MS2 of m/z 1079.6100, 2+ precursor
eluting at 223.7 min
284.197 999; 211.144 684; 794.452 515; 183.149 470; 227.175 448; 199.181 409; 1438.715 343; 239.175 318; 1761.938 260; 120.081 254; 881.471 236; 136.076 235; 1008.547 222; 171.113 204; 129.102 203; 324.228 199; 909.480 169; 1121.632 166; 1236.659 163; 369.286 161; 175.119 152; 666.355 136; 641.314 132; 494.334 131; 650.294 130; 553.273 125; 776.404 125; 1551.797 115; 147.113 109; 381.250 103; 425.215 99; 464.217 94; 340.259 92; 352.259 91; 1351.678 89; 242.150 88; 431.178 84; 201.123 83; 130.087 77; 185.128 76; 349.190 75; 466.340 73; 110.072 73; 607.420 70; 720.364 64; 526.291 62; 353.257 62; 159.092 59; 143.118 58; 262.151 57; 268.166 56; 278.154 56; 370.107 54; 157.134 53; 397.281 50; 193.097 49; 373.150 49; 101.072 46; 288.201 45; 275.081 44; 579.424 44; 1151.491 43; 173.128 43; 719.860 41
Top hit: LGLIPLISDDIVDKLQYSR - 99%
Precursor mass error: +0.4 ppm; Cleavages seen: 17 of 18; Protein match: DNA-directed RNA polymerase II subunit RPB3 (POLR2C, P19387); Organism: Homo sapiens; Residues whose order the peaks leave open: L1-G2
Fragment ions:
284.197 999 (b3); 211.144 684 (internal IP); 794.452 515 (y6); 183.149 470 (internal IP-CO); 227.175 448 (internal LI); 199.181 409 (internal LI-CO); 1438.715 343 (y12); 239.175 318 (?); 1761.938 260 (y15); 120.081 254 (?); 881.471 236 (y15(2+)); 136.076 235 (imm Y); 1008.547 222 (y8); 171.113 204 (b2); 129.102 203 (?); 324.228 199 (internal LIP); 909.480 169 (y7); 1121.632 166 (y9); 1236.659 163 (y10); 369.286 161 (a4); 175.119 152 (y1); 666.355 136 (y5); 641.314 132 (internal PLISDD); 494.334 131 (b5); 650.294 130 (?); 553.273 125 (y4); 776.404 125 (y13(2+)); 1551.797 115 (y13); 147.113 109 (?); 381.250 103 (internal GLIP); 425.215 99 (y3); 464.217 94 (?); 340.259 92 (?); 352.259 91 (?); 1351.678 89 (y11); 242.150 88 (internal LQ); 431.178 84 (internal ISDD); 201.123 83 (internal IS); 130.087 77 (?); 185.128 76 (?); 349.190 75 (?); 466.340 73 (a5); 110.072 73 (?); 607.420 70 (b6); 720.364 64 (y12(2+) iso1); 526.291 62 (internal PLISD); 353.257 62 (?); 159.092 59 (?); 143.118 58 (a2); 262.151 57 (y2); 268.166 56 (?); 278.154 56 (?); 370.107 54 (?); 157.134 53 (?); 397.281 50 (b4); 193.097 49 (?); 373.150 49 (?); 101.072 46 (imm Q); 288.201 45 (?); 275.081 44 (?); 579.424 44 (a6); 1151.491 43 (?); 173.128 43 (internal IS-CO); 719.860 41 (y12(2+))

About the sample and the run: Taxonomy: Homo sapiens. Conditions of this sample: material: peripheral blood mononuclear cells; treatment: inflammatory stimulation; extract: nuclear proteins; method: Q Exactive LC-MS/MS. Cleaved with trypsin. The data were collected using HCD fragmentation.